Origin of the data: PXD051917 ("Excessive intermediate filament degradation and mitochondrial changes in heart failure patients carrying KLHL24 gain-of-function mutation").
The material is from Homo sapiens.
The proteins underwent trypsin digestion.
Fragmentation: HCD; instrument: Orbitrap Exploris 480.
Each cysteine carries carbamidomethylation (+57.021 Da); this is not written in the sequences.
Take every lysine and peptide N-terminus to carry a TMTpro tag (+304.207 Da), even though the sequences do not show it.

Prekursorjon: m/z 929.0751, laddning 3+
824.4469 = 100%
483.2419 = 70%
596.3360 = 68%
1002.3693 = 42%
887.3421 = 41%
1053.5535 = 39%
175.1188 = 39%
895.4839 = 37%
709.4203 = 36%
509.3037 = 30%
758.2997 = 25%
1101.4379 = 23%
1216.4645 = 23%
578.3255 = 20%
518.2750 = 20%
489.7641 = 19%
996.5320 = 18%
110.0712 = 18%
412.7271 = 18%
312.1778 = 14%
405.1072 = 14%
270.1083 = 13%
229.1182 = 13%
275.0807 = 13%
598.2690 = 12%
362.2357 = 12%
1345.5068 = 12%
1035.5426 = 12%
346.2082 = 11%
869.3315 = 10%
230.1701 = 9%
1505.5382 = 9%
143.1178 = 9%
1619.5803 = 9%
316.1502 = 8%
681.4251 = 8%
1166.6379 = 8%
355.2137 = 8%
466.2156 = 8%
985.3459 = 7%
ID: GFSLDATGLNCEDVDECDGNHR
Assignment confidence: 0.99
Mods: only the fixed ones
Monoisotopic mass: 2784.2040 Da
Backbone bonds with an ion: 20 of 21
Species: Homo sapiens
Precursor neutral mass: 2784.203 Da
Stretches of unproven order: G19-N20
Assignments:
| m/z | ion |
|---|---|
| 175.1188 | y1 |
| 312.1778 | y2 |
| 483.2419 | y4 |
| 598.2690 | y5 |
| 758.2997 | y6 |
| 887.3421 | y7 |
| 1002.3693 | y8 |
| 1101.4379 | y9 |
| 1216.4645 | y10 |
| 1345.5068 | y11 |
| 1505.5382 | y12 |
| 1619.5803 | y13 |
| 362.2357 | b1 |
| 509.3037 | b2 |
| 596.3360 | b3 |
| 709.4203 | b4 |
| 824.4469 | b5 |
| 895.4839 | b6 |
| 996.5320 | b7 |
| 1053.5535 | b8 |
| 1166.6379 | b9 |
| 466.2156 | y4-17 |
| 869.3315 | y7-18 |
| 985.3459 | y8-17 |
| 578.3255 | b3-18 |
| 1035.5426 | b8-18 |
| 681.4251 | a4 |
| 229.1182 | internal LD |
| 275.0807 | internal NC |
| 316.1502 | internal SLD |
| 405.1072 | internal CED |
| 110.0712 | imm H |